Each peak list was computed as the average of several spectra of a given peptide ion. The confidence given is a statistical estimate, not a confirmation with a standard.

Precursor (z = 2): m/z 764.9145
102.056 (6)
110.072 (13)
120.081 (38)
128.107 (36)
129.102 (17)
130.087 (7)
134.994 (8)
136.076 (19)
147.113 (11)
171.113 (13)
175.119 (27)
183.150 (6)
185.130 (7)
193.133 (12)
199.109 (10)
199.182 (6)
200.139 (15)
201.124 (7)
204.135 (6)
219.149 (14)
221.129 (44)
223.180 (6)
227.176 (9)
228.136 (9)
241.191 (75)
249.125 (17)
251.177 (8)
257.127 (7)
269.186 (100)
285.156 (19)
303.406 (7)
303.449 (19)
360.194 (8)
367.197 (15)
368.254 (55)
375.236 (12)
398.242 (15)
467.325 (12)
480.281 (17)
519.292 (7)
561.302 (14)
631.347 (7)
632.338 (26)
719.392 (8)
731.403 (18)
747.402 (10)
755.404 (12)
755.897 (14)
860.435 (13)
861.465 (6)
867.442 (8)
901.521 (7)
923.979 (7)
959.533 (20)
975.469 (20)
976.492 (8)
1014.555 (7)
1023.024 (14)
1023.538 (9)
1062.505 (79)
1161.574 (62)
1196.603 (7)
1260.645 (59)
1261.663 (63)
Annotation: 175.119 = y_1 +R, 375.236 = y_3 +TV, 561.302 = y_5 +AD, 632.338 = y_6 +A, 731.403 = y_7 +V, 975.469 = y_9 +DE, 1062.505 = y_10 +S, 1161.574 = y_11 +V, 1260.645 = y_12 +V, 269.186 = b_2 +[Acetyl]-II, 368.254 = b_3 +V, 467.325 = b_4 +V, 251.177 = b_2-18, 128.107 = a_1, 241.191 = a_2, 171.113 = VA internal, 201.124 = TV internal, 102.056 = immonium E, 1261.663 = y_12+i
Peptide call: [Acetyl]-IIVVSDEVAADTVR
Certainty: high, 99%
Also possible: none close
Mods: acetylation on the N-terminus | Chemical formula: C66H113N17O24 | Monoisotopic mass: 1527.8144 Da | Matched intensity: 56% | Bonds covered: 9 of 13 | Taxon: Escherichia coli

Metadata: Organism(s): Escherichia coli. Fragmented using HCD.